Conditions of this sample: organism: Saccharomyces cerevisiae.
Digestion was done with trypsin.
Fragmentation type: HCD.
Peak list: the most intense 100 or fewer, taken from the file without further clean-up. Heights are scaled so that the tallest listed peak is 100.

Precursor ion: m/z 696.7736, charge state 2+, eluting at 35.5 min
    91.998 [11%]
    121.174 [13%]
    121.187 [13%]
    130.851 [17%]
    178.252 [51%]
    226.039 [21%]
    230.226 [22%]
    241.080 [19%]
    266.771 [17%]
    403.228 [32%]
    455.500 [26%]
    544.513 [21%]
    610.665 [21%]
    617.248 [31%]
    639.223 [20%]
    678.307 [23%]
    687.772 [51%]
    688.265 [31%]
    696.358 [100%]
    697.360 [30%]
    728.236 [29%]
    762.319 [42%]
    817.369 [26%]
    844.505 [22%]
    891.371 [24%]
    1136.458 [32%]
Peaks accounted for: 403.228 = y4, 762.319 = y7 +DED, 891.371 = y8 +E, 241.080 = b2-NH3, 728.236 = b6-H2O, 687.772 = parent-H2O²⁺
Best hit: QEDEEDEDGQAK
Match probability: 90%
Runners-up: -
PTMs: none
Chemical formula: C53H81N15O29
Monoisotopic mass: 1391.5325 Da
Mass error: +0.1 ppm
Explained intensity: 26%
Bonds covered: 3 of 11
Neutral mass: 1391.533 Da